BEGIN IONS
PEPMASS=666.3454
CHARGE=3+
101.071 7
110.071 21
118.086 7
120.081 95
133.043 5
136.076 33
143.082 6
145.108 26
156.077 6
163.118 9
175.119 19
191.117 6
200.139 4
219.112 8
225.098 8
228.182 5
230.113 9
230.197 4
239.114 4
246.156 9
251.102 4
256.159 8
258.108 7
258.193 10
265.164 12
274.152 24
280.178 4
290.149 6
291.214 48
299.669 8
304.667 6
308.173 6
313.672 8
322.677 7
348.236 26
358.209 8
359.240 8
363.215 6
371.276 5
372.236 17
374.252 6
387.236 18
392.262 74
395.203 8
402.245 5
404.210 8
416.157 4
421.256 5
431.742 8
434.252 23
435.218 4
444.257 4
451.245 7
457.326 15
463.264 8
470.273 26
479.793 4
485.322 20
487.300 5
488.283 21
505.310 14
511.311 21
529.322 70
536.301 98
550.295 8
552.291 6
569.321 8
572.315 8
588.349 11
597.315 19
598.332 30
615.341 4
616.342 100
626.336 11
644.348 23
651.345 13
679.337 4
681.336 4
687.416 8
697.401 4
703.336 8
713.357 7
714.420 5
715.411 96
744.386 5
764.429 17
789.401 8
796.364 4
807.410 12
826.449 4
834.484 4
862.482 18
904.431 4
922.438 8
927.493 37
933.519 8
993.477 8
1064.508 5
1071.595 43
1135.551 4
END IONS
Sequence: (+144.10)-EITQVFAAADYN(+0.98)HTK(+144.10)
Estimated probability: 0.99
PTMs: an iTRAQ 4-plex tag on the N-terminus, deamidation on N12 and an iTRAQ 4-plex tag on K15 | Precursor error: -0.1 ppm | Share of listed intensity explained: 62% | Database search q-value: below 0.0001 | Residues the ladder does not order: none
Annotated peaks:
101.071,immonium Q
110.071,immonium H
120.081,immonium F
136.076,immonium Y
143.082,AA internal
145.108,whole tag
191.117,FA-CO internal
219.112,FA internal
230.113,TQ internal
239.114,HT internal
246.156,a1
256.159,y3-H2O(2+)
258.108,AAD internal
265.164,y3(2+)
274.152,b1
290.149,FAA internal
291.214,y1
313.672,y4-H2O(2+)
322.677,y4(2+)
359.240,a2
374.252,y2-H2O
387.236,b2
392.262,y2
395.203,y5-H2O(2+)
404.210,y5(2+)
416.157,YN(+0.98)H internal
470.273,b3-H2O
488.283,b3
511.311,y3-H2O
529.322,y3
588.349,a4
598.332,b4-H2O
616.342,b4
626.336,y4-H2O
644.348,y4
687.416,a5
697.401,b5-H2O
715.411,b5
789.401,y5-H2O
807.410,y5
834.484,a6
862.482,b6
904.431,y6-H2O
922.438,y6
933.519,b7
993.477,y7
1064.508,y8
1135.551,y9

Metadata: The sample is from Mus musculus. Experimental condition: material: sperm; itraq mix: Cmtm4 knockout and wild type. Enzymatic digestion was performed using trypsin. Tandem mass spectra were obtained on Q Exactive.